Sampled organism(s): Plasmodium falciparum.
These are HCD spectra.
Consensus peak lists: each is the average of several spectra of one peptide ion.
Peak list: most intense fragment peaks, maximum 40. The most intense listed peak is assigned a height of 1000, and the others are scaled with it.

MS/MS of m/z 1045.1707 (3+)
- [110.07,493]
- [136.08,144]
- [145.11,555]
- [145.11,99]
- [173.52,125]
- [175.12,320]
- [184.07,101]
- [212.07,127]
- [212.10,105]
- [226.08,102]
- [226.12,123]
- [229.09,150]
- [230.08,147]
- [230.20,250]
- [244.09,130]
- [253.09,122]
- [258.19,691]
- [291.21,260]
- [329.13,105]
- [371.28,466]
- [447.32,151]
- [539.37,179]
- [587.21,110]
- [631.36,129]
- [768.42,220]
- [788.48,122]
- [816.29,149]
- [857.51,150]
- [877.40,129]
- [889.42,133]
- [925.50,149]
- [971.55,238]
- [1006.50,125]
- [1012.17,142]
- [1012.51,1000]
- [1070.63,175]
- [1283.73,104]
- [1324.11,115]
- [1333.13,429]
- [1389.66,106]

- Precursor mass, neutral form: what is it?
  3132.490 Da, i.e. (m/z − 1.00728) × 3.

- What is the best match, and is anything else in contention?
  #1 [+144.1021]-ILPAC[+57.0215]EENDNSIHDNVVNS[+79.9663]NNIK[+144.1021]R - high, 99%

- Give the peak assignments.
  - 110.07: immonium H
- 145.11: tag ion
- 175.12: y1
- 226.08: int EN-H2O
- 229.09: int NN
- 230.08: int ND
- 230.20: a1
- 244.09: int EN
- 253.09: int HD
- 258.19: b1
- 329.13: int PAC[+57.0215]
- 371.28: b2
- 447.32: y2
- 539.37: b4
- 587.21: int PAC[+57.0215]EE
- 768.42: y12-H3PO4++
- 788.48: y5
- 857.51: y6-H3PO4
- 925.50: y15-H3PO4++
- 971.55: y7-H3PO4
- 1012.51: prec-H3PO4+++
- 1070.63: y8-H3PO4
- 1283.73: y10-H3PO4
- 1333.13: y22-H3PO4++
- 1389.66: y23-H3PO4++

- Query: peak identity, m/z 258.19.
  Identity of m/z 258.19: b1 - the first residue (I), charge 1+.

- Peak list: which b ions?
  b1, b2 and b4.

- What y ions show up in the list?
  y1, y2 and y5.